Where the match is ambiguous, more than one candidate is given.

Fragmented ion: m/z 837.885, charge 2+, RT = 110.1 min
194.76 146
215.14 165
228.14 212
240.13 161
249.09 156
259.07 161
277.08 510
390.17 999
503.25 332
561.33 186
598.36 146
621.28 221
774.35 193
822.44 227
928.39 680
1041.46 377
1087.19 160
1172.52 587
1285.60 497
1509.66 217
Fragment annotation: b3 390.17; y8 928.39; y10 1172.52; b2 277.08; y11 1285.60; y9 1041.46; b4 503.25; y5 621.28; b2-H2O 259.07; a2 249.09
Proposed peptides:
  M(ox)ELIMLSGYSEEEK - 0.90
Elemental formula: C71H115N15O27S2 | Bonds covered: 6 of 13 | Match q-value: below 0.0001 | Taxon: Aquifex aeolicus | Observed mass: 1673.755 Da

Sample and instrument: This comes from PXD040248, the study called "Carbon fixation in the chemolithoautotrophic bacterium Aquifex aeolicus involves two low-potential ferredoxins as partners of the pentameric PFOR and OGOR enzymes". The sample was taken from Aquifex aeolicus. Recorded for this sample: strain: VF5; material: cells; medium: SME mineral medium with thiosulfate under H2/CO2; time: late exponential phase; extract: total protein extract (5% SDS), S-Trap digestion. Proteins were subjected to digestion with trypsin. The fragmentation method was HCD, and the measurements were made on Q Exactive.